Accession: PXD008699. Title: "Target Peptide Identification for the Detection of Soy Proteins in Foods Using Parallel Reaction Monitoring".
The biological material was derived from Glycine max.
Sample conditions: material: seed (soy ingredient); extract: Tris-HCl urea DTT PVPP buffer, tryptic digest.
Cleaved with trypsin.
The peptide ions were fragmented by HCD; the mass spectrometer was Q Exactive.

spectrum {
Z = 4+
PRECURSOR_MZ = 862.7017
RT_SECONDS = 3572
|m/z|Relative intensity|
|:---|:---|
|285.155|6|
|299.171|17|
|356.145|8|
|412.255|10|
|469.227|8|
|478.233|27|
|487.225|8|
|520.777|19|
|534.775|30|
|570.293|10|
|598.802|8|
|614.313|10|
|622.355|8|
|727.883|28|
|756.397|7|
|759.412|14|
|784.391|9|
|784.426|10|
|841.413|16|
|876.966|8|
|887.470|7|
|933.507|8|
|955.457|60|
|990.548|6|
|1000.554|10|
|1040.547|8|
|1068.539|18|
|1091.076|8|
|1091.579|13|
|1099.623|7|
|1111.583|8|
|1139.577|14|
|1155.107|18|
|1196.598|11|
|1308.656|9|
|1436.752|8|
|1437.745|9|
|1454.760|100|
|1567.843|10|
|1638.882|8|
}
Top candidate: TNDRPSIGNLAGAN[+0.9840]SLLNALPEEVIQHTFNLK
Reliability: 0.90
PTMs: deamidation on N14 | Monoisotopic mass: 3446.7794 Da | Intensity explained: 93% | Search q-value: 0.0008 | Species: Glycine max | Precursor neutral mass: 3446.778 Da | Stretches of unproven order: T1-R4, P5-I7, N14-L16, P21-E23, T28-K32
Ion assignments: {"285.155": "IGN internal", "299.171": "NLA internal", "356.145": "PEE internal", "412.255": "LLNA internal", "469.227": "b9-H2O++", "478.233": "b9++", "487.225": "b4", "534.775": "b10++", "570.293": "b11++", "598.802": "b12++", "622.355": "y5", "727.883": "y12++", "756.397": "a7", "759.412": "y6", "784.391": "b7", "784.426": "y13++", "841.413": "b8", "876.966": "y15++", "887.470": "y7", "933.507": "y16++", "955.457": "b9", "1000.554": "y8", "1040.547": "a10", "1068.539": "b10", "1091.076": "y19++", "1091.579": "y19++ isotope", "1099.623": "y9", "1111.583": "a11", "1139.577": "b11", "1155.107": "y21++", "1196.598": "b12", "1436.752": "y12-H2O", "1437.745": "y12-NH3", "1454.760": "y12", "1567.843": "y13", "1638.882": "y14"}